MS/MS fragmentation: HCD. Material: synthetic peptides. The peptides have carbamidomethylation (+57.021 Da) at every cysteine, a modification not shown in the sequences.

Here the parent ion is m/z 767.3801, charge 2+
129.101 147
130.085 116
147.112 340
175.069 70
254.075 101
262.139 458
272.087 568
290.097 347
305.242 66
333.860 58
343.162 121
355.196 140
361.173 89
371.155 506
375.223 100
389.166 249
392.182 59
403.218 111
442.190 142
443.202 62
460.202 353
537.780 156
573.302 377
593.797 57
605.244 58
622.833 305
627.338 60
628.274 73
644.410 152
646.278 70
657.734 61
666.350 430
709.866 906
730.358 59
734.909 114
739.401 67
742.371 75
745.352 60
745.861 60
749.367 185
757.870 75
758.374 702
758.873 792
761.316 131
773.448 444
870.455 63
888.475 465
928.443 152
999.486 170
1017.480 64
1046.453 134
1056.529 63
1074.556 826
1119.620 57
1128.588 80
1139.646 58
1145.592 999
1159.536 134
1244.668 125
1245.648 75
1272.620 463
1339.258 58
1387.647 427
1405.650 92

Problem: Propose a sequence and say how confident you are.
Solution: DSSVAWDERLLDK
Probability correct: 99%

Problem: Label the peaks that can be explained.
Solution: {"y1-H2O": 129.101, "y1-NH3": 130.085, "y1": 147.112, "a2": 175.069, "y2": 262.139, "b3-H2O": 272.087, "b3": 290.097, "a4": 361.173, "b4-H2O": 371.155, "y3": 375.223, "b4": 389.166, "b5-H2O": 442.190, "b5": 460.202, "y8(2+)": 537.780, "y9(2+)": 573.302, "y10(2+)": 622.833, "b6-H2O": 628.274, "y5": 644.410, "b6": 646.278, "y11(2+)": 666.350, "y12(2+)": 709.866, "parent-H2O(2+)": 758.374, "parent-NH3(2+)": 758.873, "b7": 761.316, "y6": 773.448, "y7": 888.475, "b9": 1046.453, "y8": 1074.556, "y9": 1145.592, "b10": 1159.536, "y10": 1244.668, "b11": 1272.620, "b12": 1387.647}

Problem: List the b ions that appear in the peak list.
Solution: b3, b4, b5, b6, b7, b9, b10, b11 and b12.